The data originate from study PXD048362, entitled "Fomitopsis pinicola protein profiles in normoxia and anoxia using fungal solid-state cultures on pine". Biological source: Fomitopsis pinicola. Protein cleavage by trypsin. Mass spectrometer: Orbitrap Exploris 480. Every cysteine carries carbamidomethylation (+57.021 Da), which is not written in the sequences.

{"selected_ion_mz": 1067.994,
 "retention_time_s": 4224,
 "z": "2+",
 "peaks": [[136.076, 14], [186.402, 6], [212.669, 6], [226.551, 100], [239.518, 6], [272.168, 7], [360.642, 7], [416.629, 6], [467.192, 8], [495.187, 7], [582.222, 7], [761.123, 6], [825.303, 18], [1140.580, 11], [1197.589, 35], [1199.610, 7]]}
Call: [Gln->pyro-Glu]-QYGYSNEIGPGVYDIHSPR (0.90)
Calculated monoisotopic mass: 2133.9756 Da; Bonds covered: 6 of 18; Protein: 5-methyltetrahydropteroyltriglutamate--homocysteine S-methyltransferase (FOMPIDRAFT_1022298, S8EFF6); Neutral mass: 2133.973 Da
Labelled peaks: 136.08 (Y immonium), 272.17 (y2), 467.19 (a4), 495.19 (b4), 582.22 (b5), 825.30 (b7), 1140.58 (y10), 1197.59 (y11)